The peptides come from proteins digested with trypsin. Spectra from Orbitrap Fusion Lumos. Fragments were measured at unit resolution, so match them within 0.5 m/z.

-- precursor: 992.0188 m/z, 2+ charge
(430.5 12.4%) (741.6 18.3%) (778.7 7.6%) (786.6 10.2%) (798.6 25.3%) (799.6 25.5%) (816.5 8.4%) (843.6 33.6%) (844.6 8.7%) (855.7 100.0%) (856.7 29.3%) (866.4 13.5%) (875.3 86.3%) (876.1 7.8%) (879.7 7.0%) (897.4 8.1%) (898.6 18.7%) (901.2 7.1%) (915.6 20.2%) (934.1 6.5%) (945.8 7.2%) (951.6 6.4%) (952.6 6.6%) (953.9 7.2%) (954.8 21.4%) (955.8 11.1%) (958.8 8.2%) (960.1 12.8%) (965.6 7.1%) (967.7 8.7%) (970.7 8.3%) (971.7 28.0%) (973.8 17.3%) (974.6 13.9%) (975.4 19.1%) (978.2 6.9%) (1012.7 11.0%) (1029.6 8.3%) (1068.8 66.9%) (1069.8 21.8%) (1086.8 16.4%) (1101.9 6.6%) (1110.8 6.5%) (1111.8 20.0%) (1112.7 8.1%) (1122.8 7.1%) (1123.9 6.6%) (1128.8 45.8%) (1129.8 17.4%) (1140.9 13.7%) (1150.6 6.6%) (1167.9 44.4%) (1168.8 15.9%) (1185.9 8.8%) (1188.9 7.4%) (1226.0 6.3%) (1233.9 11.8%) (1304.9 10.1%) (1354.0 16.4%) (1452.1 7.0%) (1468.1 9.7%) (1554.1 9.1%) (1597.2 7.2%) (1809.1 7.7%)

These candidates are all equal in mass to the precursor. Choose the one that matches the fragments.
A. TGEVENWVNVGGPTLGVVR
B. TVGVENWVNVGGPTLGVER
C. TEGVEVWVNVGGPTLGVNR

Option A. The b and y ion matches total 17 for A, 2 for B and 4 for C.

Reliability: 99%
Annotation: 430.5 (y4), 741.6 (y7), 798.6 (y8), 799.6 (b7-NH3), 816.5 (b7), 855.7 (y9), 856.7 (y9 iso1), 898.6 (b8-NH3), 915.6 (b8), 954.8 (y10), 955.8 (y10 iso1), 1012.7 (b9-NH3), 1029.6 (b9), 1068.8 (y11), 1069.8 (y11 iso1), 1110.8 (b10-H2O), 1111.8 (b10-NH3), 1112.7 (b10-NH3 iso1), 1128.8 (b10), 1129.8 (b10 iso1), 1167.9 (y12), 1168.8 (y12 iso1), 1354.0 (y13), 1468.1 (y14), 1554.1 (b15), 1597.2 (y15), 1809.1 (b18)